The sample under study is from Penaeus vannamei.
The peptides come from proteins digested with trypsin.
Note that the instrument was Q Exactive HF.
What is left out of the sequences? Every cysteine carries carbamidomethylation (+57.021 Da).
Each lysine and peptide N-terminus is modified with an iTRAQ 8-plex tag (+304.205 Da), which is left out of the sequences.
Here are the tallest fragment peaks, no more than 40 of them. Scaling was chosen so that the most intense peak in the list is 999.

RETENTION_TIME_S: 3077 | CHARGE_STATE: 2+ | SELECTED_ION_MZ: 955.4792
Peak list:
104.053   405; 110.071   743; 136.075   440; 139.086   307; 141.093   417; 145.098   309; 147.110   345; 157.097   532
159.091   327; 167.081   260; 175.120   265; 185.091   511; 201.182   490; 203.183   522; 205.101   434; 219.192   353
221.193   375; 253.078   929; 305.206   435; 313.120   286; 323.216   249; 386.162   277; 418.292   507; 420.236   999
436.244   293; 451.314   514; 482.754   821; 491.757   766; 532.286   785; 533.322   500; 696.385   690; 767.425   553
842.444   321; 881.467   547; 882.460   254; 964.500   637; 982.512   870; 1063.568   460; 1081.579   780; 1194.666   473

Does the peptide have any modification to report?
No, there is none to report.

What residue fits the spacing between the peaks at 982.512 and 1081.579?
Taking the difference yields 99.067, in agreement with valine (V), residue mass 99.068.

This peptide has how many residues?
15 residues long.

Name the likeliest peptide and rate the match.
DLYANTVLSGGTTMY (99%)

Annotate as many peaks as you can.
{"420.236": "b(1)", "982.512": "b(6)", "1081.579": "b(7)", "696.385": "b(3)", "964.500": "b(6)-H2O", "767.425": "b(4)", "881.467": "b(5)", "533.322": "b(2)", "1194.666": "b(8)", "1063.568": "b(7)-H2O", "136.075": "imm(Y)", "104.053": "imm(M)", "313.120": "y(2)"}

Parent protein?
Tyrosine decarboxylase (A0A8F6U9R9), residues 696 to 710 (shared; other genes: 5).

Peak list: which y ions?
y2.